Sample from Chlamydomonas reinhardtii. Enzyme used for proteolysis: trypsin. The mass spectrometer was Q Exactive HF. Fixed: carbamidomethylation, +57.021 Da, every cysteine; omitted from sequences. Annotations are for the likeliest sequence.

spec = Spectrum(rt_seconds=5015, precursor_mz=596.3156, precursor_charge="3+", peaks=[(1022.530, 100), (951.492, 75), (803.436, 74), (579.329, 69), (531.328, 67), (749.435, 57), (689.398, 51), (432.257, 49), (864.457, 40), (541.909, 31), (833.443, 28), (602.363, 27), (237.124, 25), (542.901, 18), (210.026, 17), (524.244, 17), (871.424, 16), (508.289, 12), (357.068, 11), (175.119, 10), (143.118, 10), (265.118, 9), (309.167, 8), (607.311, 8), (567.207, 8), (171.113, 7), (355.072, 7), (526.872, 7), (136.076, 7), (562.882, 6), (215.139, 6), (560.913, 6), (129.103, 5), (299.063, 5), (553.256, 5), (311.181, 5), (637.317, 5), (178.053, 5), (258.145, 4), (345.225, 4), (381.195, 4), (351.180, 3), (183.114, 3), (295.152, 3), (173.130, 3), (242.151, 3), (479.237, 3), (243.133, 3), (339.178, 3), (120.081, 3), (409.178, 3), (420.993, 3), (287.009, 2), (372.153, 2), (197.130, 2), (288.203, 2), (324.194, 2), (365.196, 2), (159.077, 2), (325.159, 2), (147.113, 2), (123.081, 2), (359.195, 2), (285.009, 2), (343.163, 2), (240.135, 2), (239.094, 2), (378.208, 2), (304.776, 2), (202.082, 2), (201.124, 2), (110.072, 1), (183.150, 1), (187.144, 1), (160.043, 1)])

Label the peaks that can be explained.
[(175.119, "y(1) +R"), (345.225, "y(3) +AV"), (432.257, "y(4) +S"), (531.328, "y(5) +V"), (602.363, "y(6) +A"), (689.398, "y(7) +S"), (803.436, "y(8) +N"), (265.118, "b(2) +TY"), (378.208, "b(3) +I"), (871.424, "b(7)"), (237.124, "a(2)"), (240.135, "internal SAV-H2O"), (258.145, "internal SAV"), (136.076, "immonium Y")]

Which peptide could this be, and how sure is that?
TYIKDSYLNSAVSAVR - confident, 99%

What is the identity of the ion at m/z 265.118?
The annotation at m/z 265.118 is b(2), which stands for the first 2 residues (TY), charge 1+.

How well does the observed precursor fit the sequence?
The theoretical m/z is 596.3160, which gives an error of -0.6 ppm.